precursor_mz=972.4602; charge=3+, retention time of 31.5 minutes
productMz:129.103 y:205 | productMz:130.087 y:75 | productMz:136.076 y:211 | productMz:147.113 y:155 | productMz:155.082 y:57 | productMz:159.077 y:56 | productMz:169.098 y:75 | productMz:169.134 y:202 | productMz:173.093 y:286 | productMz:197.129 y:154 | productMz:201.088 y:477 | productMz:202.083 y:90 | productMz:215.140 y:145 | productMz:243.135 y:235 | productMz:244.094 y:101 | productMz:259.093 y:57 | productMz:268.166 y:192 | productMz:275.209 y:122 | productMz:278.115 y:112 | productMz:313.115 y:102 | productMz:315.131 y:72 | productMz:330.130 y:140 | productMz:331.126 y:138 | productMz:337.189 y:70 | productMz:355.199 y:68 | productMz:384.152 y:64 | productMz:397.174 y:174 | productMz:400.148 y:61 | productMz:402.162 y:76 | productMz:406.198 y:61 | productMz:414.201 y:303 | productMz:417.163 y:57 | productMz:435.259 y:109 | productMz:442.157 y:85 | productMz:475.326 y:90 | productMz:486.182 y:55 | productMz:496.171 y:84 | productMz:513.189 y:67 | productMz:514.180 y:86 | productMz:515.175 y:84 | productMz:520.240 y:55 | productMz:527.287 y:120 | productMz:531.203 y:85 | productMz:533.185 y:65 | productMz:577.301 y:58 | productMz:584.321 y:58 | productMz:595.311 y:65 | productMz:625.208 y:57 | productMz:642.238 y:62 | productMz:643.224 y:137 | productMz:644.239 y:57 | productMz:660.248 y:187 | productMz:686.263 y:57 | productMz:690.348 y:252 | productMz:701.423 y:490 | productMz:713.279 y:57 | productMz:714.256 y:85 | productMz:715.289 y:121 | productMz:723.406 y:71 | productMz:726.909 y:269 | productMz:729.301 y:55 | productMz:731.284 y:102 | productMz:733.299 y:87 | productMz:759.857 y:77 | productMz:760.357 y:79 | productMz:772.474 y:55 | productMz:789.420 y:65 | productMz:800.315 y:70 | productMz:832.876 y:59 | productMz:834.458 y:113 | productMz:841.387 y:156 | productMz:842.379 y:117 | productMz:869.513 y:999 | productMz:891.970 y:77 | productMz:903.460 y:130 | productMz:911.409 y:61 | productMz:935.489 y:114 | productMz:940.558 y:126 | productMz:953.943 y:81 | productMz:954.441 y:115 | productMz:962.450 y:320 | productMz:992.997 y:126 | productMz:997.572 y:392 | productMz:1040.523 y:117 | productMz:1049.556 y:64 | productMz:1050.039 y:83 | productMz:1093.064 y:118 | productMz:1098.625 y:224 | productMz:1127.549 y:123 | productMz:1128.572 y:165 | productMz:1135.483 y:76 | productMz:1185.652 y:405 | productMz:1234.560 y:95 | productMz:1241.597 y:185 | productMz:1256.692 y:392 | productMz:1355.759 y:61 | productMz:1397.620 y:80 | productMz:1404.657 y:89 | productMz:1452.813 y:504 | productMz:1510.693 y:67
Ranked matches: {"AEESNEASLDSN[+0.9840]GSAPVASTGAPAPETVKK": "almost certain"}
Elemental formula: C120H195N33O51; Precursor error: -3.2 ppm; Cleavages seen: 22 of 29; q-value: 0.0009; Observed mass: 2914.359 Da
Ions assigned: y1 +K 147.113 | y2 +K 275.209 | y4 +TV 475.326 | y6 +PE 701.423 | y8 +PA 869.513 | y8++ 435.259 | y9 +A 940.558 | y10 +G 997.572 | y11 +T 1098.625 | y12 +S 1185.652 | y13 +A 1256.692 | y14 +V 1355.759 | y15 +P 1452.813 | y15++ 726.909 | y18++ +GSA 834.458 | y19++ +N[+0.9840] 891.970 | y20++ +S 935.489 | y21++ +D 992.997 | y23++ +SL 1093.064 | y24++ +A 1128.572 | b2 +AE 201.088 | b3 +E 330.130 | b4 +S 417.163 | b5 +N 531.203 | b6 +E 660.248 | b7 +A 731.284 | y1-H2O 129.103 | y1-NH3 130.087 | y12-H2O++ 584.321 | y26-NH3++ 1241.597 | b5-NH3 514.180 | b6-H2O 642.238 | b6-NH3 643.224 | b7-H2O 713.279 | b7-NH3 714.256 | b8-H2O 800.315 | a2 173.093 | AS internal 159.077 | AP internal 169.098 | PV-CO internal 169.134 | PV internal 197.129 | SN internal 202.083 | NE internal 244.094 | EE internal 259.093 | APV internal 268.166 | ESN-H2O internal 313.115 | NEA internal 315.131 | ESN internal 331.126 | APAP internal 337.189 | SAPV internal 355.199 | SNEA internal 402.162 | PAPETV internal 595.311

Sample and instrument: Cleaved with trypsin. Acquired with HCD fragmentation.